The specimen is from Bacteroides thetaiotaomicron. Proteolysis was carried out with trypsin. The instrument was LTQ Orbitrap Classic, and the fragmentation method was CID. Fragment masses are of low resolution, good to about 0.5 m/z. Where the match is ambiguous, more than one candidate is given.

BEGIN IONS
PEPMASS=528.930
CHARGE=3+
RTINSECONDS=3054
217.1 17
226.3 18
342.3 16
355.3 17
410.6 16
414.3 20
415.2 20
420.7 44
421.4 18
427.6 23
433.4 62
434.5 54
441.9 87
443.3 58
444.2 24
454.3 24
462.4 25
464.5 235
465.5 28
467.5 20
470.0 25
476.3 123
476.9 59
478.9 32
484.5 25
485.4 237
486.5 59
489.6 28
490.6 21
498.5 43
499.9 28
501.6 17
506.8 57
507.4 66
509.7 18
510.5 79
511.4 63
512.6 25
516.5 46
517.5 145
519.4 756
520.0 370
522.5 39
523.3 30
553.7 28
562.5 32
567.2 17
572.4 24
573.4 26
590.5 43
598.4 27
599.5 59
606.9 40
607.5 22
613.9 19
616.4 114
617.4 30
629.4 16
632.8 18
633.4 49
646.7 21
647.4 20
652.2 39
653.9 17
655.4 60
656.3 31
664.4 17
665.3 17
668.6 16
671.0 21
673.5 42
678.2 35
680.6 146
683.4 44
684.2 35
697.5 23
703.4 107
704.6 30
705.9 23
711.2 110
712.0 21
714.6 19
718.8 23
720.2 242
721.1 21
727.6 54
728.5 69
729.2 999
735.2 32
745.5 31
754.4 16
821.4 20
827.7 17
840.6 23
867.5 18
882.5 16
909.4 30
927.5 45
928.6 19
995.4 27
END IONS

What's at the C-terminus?
Lysine, i.e. K.

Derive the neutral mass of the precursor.
Multiplying (m/z − 1.00728) by 3 gives a neutral mass of 1583.768 Da.

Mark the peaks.
y(5) at 703.4; y(6) at 840.6; y(7)²⁺ at 485.4; y(10)²⁺ at 680.6; y(11)²⁺ at 729.2; b(5) at 616.4; b(6) at 745.5; b(7)²⁺ at 441.9; b(8) at 995.4; y(7)-H2O²⁺ at 476.3; b(11)-H2O²⁺ or b(11)-NH3²⁺ at 711.2; b(11)²⁺ or y(11)-H2O²⁺ at 720.2; b(5) 13C at 617.4; y(5) 13C at 704.6

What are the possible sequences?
{"KPFNEEHLQWEK": "secure"}

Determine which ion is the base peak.
Ion: y(11)²⁺. m/z: 729.2. Corresponds to the last 11 residues (PFNEEHLQWEK), charge 2+.

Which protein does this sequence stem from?
Nitroreductase (nfrA1_2, A0A0N7I9S5), residues 158 to 169.